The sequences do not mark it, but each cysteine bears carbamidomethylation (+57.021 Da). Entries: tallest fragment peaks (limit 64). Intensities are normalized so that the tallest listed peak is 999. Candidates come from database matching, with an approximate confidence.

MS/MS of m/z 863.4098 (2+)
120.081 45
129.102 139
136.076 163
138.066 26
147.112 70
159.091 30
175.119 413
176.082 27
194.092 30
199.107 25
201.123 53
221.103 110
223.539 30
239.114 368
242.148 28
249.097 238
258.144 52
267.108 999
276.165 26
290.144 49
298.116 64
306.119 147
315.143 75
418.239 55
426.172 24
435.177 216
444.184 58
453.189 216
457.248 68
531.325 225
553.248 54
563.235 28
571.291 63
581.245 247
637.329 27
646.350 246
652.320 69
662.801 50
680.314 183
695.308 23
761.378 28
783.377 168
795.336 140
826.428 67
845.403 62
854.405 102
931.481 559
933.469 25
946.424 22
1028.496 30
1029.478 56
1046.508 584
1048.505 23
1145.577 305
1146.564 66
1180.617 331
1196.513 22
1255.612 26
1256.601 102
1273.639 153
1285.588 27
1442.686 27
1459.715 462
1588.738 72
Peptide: HEWQVN[Deamidated]GLDDIKDR
Conf.: very strong, 99%
Mods: deamidation on N6 | Formula: C74H112N22O26 | Calculated mass: 1724.8118 Da | Explained intensity: 74% | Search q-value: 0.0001 | Taxon: Mus musculus | Neutral mass: 1724.805 Da | Order not fixed by the main ion series: H1-E2, G7-L8
Matched peaks: immonium W 159.09, y1 175.12, a2 239.11, b2-H2O 249.10, b2 267.11, y2 290.14, WQ internal 315.14, y3 418.24, b3-H2O 435.18, EWQ internal 444.18, b3 453.19, y4 531.33, a4 553.25, b4-H2O 563.24, b4 581.25, y5 646.35, a5 652.32, b5 680.31, y6 761.38, b6 795.34, precursor-H2O++ 854.41, y8 931.48, y9-H2O 1028.50, y9-NH3 1029.48, y9 1046.51, y10 1145.58, y11-NH3 1256.60, y11 1273.64, y12-NH3 1442.69, y12 1459.72

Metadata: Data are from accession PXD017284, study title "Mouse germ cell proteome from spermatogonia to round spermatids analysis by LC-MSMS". The sample was obtained from Mus musculus. Experimental condition: material: male germ cells; time: round spermatids; fraction: fraction 1. Proteolytic enzyme: trypsin. Note that the data were acquired on Q Exactive HF with HCD fragmentation.